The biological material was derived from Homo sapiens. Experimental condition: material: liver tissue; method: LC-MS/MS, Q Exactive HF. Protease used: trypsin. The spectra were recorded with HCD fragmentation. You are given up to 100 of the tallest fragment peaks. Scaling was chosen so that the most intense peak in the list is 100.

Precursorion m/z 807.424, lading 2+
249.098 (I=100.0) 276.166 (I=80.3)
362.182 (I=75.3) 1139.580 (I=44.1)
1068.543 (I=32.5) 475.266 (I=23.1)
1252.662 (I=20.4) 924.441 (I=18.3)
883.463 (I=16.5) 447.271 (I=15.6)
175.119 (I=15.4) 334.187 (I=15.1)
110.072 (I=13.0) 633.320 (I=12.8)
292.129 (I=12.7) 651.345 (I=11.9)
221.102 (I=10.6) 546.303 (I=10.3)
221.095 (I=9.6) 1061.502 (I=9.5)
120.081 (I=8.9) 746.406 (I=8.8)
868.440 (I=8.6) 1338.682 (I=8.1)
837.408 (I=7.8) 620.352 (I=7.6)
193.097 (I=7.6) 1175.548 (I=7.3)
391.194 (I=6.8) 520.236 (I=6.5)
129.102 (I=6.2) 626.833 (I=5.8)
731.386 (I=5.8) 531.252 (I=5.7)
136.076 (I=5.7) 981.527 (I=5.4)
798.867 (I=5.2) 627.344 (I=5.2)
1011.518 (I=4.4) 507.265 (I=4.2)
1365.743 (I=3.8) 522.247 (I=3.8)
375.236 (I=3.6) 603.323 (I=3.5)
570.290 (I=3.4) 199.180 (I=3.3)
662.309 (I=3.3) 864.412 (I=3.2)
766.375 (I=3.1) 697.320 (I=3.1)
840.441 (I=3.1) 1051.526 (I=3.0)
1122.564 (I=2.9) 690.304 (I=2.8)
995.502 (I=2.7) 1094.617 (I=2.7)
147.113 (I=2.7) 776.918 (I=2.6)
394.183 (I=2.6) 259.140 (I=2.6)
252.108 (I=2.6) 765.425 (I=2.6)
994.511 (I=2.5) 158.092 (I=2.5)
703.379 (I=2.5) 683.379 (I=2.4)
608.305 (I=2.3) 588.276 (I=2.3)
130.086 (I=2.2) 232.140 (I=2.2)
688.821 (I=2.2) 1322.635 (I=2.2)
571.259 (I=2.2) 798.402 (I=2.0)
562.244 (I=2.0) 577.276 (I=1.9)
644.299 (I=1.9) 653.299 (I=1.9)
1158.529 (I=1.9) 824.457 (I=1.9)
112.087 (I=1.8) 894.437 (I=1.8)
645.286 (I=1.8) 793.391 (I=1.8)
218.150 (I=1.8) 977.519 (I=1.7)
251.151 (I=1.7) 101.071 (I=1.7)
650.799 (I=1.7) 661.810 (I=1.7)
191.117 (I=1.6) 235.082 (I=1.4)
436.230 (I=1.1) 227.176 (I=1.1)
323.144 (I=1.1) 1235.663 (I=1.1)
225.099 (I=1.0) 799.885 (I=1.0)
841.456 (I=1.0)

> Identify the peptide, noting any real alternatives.
[Gln->pyro-Glu]-QHIIAGQHILEDTR
Match probability: 99%

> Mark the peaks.
101.071 imm(Q)
110.072 imm(H)
112.087 imm(R-NH3)
158.092 y1-NH3
175.119 y1
199.180 int. II-CO
221.102 a2
227.176 int. II
249.098 b2
251.151 int. HI
259.140 y2-NH3
276.166 y2
323.144 int. GQH
334.187 a3
362.182 b3
391.194 y3
394.183 int. AGQH
436.230 int. GQHI
447.271 a4
475.266 b4
520.236 y4
546.303 b5
570.290 y10++
603.323 b6
626.833 y11++
633.320 y5
683.379 y12++
731.386 b7
746.406 y6
840.441 a8
868.440 b8
883.463 y7
981.527 b9
1011.518 y8
1068.543 y9
1094.617 b10
1139.580 y10
1252.662 y11
1338.682 b12
1365.743 y12

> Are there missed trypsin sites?
None were missed.

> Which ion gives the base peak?
At m/z 249.098 the ion is b2, which denotes the first 2 residues (QH), charge 1+.

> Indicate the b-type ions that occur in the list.
b2, b3, b4, b5, b6, b7, b8, b9, b10 and b12.